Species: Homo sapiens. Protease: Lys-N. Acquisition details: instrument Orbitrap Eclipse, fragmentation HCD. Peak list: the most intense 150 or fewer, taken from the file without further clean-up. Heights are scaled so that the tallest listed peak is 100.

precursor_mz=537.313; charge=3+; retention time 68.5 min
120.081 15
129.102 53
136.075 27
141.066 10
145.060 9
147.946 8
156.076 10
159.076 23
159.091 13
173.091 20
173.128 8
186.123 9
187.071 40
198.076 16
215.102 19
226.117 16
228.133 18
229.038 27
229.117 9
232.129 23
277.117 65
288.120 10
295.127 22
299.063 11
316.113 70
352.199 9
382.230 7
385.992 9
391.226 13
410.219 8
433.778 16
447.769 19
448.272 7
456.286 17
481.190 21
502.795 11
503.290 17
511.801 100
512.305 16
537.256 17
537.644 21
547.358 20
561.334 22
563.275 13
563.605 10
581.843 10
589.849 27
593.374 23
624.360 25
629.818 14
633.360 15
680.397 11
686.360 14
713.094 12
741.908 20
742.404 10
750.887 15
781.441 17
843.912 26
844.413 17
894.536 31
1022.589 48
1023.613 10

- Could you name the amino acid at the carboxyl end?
  V = valine.

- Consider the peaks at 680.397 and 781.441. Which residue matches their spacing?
  Observed 101.044, residue mass 101.048, matched to threonine (T).

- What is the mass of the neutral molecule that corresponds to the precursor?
  Evaluating 3 × (m/z − 1.00728) gives 1608.917 Da.

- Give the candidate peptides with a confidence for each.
  KITHLSTLQVGSLNV 0.99

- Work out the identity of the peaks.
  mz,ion
215.102,y2-NH3
232.129,y2
382.230,b7-H2O 2+
391.226,b7 2+
447.769,b8 2+
448.272,b8 2+ M+1
502.795,b9-H2O 2+
503.290,b9-NH3 2+
511.801,b9 2+
512.305,b9 2+ M+1
561.334,b10 2+
589.849,b11 2+
593.374,b5
624.360,b12-H2O 2+
633.360,b12 2+
680.397,b6
781.441,b7
894.536,b8
1022.589,b9